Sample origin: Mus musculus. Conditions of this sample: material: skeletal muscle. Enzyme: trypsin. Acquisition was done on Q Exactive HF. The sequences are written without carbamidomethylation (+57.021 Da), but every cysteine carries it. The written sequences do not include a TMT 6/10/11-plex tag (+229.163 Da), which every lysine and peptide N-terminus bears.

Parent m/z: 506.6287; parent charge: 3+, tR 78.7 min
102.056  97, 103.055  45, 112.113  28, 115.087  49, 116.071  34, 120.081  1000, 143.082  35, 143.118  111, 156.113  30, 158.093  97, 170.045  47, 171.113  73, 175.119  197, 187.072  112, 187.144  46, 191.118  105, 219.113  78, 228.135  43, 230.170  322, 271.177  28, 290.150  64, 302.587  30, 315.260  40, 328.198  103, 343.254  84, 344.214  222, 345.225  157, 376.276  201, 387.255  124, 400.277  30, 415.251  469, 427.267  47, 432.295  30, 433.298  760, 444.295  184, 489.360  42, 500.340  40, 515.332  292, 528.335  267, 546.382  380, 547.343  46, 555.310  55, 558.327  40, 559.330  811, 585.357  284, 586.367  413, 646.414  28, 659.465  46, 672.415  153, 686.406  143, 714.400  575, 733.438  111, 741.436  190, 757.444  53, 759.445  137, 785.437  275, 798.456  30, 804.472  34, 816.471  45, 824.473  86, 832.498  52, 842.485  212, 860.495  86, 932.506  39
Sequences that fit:
* NAIGEAFAAVGLR | 99%
Precursor error: +5.1 ppm
Bonds covered: 11 of 12
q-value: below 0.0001
Order taken from the database: G11-L12
Identified fragments:
102.056  97 = imm E, 103.055  45 = unknown, 112.113  28 = unknown, 115.087  49 = int(AA-CO), 116.071  34 = unknown, 120.081  1000 = imm F, 143.082  35 = int(AA), 143.118  111 = int(IG-CO), 156.113  30 = unknown, 158.093  97 = y(1)-NH3+, 170.045  47 = unknown, 171.113  73 = int(IG), 175.119  197 = y(1)+, 187.072  112 = int(GE), 187.144  46 = unknown, 191.118  105 = int(AF-CO), 219.113  78 = int(AF), 228.135  43 = int(AVG), 230.170  322 = tag ion, 271.177  28 = y(2)-NH3+, 290.150  64 = int(AFA), 302.587  30 = unknown, 315.260  40 = unknown, 328.198  103 = y(3)-NH3+, 343.254  84 = unknown, 344.214  222 = b(1)+, 345.225  157 = y(3)+, 376.276  201 = unknown, 387.255  124 = a(2)+, 400.277  30 = unknown, 415.251  469 = b(2)+, 427.267  47 = y(4)-NH3+, 432.295  30 = unknown, 433.298  760 = unknown, 444.295  184 = y(4)+, 489.360  42 = unknown, 500.340  40 = a(3)+, 515.332  292 = y(5)+, 528.335  267 = b(3)+, 546.382  380 = unknown, 547.343  46 = unknown, 555.310  55 = unknown, 558.327  40 = unknown, 559.330  811 = unknown, 585.357  284 = b(4)+, 586.367  413 = y(6)+, 646.414  28 = unknown, 659.465  46 = unknown, 672.415  153 = unknown, 686.406  143 = a(5)+, 714.400  575 = b(5)+, 733.438  111 = y(7)+, 741.436  190 = unknown, 757.444  53 = a(6)+, 759.445  137 = unknown, 785.437  275 = b(6)+, 798.456  30 = unknown, 804.472  34 = y(8)+, 816.471  45 = unknown, 824.473  86 = unknown, 832.498  52 = unknown, 842.485  212 = unknown, 860.495  86 = unknown, 932.506  39 = b(7)+
Probably mixed in: LTDISTIIGK (3+, m/z 506.99): y(1)+ 376.28, y(2)+ 433.30, y(3)+ 546.38, b(3)+ 559.33, y(4)+ 659.47, b(4)+ 672.42, b(5)+ 759.45, b(6)+ 860.50